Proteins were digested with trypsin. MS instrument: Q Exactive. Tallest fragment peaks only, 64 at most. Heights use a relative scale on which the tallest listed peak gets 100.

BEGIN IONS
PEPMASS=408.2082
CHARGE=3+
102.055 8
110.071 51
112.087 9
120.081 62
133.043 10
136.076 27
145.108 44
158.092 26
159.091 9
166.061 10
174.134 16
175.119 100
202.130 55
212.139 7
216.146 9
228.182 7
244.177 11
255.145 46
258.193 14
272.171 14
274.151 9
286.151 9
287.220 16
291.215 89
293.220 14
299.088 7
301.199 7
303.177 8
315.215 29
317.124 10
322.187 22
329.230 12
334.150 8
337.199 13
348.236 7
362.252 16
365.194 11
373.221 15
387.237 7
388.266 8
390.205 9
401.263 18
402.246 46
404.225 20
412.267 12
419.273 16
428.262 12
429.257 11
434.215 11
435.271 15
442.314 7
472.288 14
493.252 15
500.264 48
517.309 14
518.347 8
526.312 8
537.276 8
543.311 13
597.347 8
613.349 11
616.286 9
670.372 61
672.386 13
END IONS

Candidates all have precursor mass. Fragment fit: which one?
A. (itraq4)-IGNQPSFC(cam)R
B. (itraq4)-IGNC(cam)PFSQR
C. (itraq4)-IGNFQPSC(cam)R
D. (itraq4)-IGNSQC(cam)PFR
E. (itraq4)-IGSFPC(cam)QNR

Result: B, (itraq4)-IGNC(cam)PFSQR. The counts of b and y ions that match are 4 for A, 7 for B, 4 for C, 5 for D and 4 for E.

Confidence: almost certain
Peak identities: [(112.087, "imm R-17"), (120.081, "imm F"), (133.043, "imm C(cam)"), (145.108, "tag ion"), (158.092, "y1-17"), (175.119, "y1"), (258.193, "b1"), (286.151, "y2-17"), (287.220, "a2"), (303.177, "y2"), (315.215, "b2"), (390.205, "y3"), (401.263, "a3"), (429.257, "b3"), (537.276, "y4")]